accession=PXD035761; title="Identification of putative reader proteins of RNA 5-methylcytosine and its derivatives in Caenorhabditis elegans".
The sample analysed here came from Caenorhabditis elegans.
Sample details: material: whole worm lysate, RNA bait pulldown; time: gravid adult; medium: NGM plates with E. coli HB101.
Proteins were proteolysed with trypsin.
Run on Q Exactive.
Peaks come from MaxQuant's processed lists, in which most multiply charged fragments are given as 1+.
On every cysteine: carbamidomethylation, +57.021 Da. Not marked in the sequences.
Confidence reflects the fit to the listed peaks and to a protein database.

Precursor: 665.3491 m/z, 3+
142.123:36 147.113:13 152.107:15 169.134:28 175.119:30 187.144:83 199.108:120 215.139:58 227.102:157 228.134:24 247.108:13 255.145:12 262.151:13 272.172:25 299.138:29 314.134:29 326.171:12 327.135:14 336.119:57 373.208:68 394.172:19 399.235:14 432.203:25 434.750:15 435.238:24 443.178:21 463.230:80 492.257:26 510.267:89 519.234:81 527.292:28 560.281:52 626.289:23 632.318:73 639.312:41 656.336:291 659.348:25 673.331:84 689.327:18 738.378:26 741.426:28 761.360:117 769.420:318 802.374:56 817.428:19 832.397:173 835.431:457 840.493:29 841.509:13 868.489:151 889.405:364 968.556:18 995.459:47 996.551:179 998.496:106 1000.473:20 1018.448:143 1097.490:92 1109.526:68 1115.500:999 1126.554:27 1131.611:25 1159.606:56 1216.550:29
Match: RELQELVQYPVEHPEK (prob. 99%)
Precursor error: -0.7 ppm | Share of listed intensity explained: 42% | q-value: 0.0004 | Precursor neutral mass: 1993.025 Da | Residues the ladder does not order: R1-L3, P14-E15
Explained peaks: y1 147.113 | b4-H2O^2 255.145 | int. PVE 326.171 | y3 373.208 | b3 399.235 | b7^2 434.750 | int. PVEH 463.230 | y4-H2O 492.257 | y4 510.267 | b4 527.292 | int. PVEHP 560.281 | y5 639.312 | b5 656.336 | precursor-H2O^3 659.348 | int. PVEHPE 689.327 | y6 738.378 | a6 741.426 | b6 769.420 | y7 835.431 | a7 840.493 | b7 868.489 | a8 968.556 | b8 996.551 | y8 998.496 | y9-NH3 1109.526 | y9 1126.554 | a9 1131.611 | b9 1159.606